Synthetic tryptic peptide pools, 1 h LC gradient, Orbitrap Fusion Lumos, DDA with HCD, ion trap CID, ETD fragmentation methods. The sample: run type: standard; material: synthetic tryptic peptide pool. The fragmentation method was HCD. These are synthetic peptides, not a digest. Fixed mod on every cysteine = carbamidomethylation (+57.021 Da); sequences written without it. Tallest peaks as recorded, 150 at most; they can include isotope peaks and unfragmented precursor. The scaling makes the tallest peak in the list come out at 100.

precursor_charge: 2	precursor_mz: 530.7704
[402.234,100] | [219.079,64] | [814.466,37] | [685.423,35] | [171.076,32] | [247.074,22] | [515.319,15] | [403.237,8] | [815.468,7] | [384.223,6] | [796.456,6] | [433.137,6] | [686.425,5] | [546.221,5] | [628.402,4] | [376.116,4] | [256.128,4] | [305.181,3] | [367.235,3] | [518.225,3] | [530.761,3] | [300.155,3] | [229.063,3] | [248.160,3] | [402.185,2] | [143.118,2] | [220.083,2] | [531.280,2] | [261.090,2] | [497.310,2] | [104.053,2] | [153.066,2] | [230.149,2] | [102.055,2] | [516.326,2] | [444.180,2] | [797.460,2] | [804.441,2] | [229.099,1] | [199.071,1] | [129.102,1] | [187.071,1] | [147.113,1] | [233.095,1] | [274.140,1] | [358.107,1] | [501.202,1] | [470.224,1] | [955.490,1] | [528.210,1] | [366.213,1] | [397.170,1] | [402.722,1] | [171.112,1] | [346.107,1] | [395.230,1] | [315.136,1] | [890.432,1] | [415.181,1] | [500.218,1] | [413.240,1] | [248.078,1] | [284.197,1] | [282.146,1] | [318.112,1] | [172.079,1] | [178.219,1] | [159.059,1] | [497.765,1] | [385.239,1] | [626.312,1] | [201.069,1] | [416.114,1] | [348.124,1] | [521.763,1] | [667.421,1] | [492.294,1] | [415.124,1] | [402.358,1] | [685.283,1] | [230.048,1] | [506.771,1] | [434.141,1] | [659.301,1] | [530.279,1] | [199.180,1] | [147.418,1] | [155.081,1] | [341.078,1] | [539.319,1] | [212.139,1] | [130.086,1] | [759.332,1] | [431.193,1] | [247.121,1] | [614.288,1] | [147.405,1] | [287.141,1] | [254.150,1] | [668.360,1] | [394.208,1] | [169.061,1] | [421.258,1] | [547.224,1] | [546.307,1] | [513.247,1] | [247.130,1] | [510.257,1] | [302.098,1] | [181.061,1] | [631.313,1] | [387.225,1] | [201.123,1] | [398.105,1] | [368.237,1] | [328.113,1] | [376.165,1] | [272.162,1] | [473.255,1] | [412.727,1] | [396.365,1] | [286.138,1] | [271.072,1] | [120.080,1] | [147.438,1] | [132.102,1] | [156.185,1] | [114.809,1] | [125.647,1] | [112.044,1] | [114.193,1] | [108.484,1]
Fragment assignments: 147.113 (y(1)+); 248.160 (y(2)+); 305.181 (y(3)+); 402.234 (y(4)+); 515.319 (y(5)+); 628.402 (y(6)+); 685.423 (y(7)+); 814.466 (y(8)+); 473.255 (y(9)++); 247.074 (b(2)+); 376.116 (b(3)+); 433.137 (b(4)+); 546.221 (b(5)+); 659.301 (b(6)+); 129.102 (y(1)-H2O+); 130.086 (y(1)-NH3+); 230.149 (y(2)-H2O+); 384.223 (y(4)-H2O+); 497.310 (y(5)-H2O+); 796.456 (y(8)-H2O+); 229.063 (b(2)-H2O+); 358.107 (b(3)-H2O+); 415.124 (b(4)-H2O+); 528.210 (b(5)-H2O+); 219.079 (a(2)+); 348.124 (a(3)+); 518.225 (a(5)+); 631.313 (a(6)+); 521.763 (p-H2O++); 143.118 (internal GL-CO); 155.081 (internal PG); 169.061 (internal EG-H2O); 171.112 (internal GL); 187.071 (internal EG); 233.095 (internal ME-CO); 256.128 (internal PGT); 261.090 (internal ME); 282.146 (internal EGL-H2O); 284.197 (internal GLI); 300.155 (internal EGL); 318.112 (internal MEG); 413.240 (internal EGLI); 431.193 (internal MEGL); 102.055 (imm(E)); 104.053 (imm(M)); 220.083 (a(2)+ 13C); 248.078 (b(2)+ 13C); 403.237 (y(4)+ 13C); 434.141 (b(4)+ 13C); 516.326 (y(5)+ 13C); 547.224 (b(5)+ 13C); 686.425 (y(7)+ 13C); 797.460 (y(8)-H2O+ 13C); 815.468 (y(8)+ 13C)
Rank 1: DMEGLIPGTK (prob. 0.99)
Chemical formula: C45H77N11O16S
Monoisotopic mass: 1059.5270 Da
Precursor error: -0.8 ppm
Intensity explained: 82%
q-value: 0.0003
Neutral mass: 1059.526 Da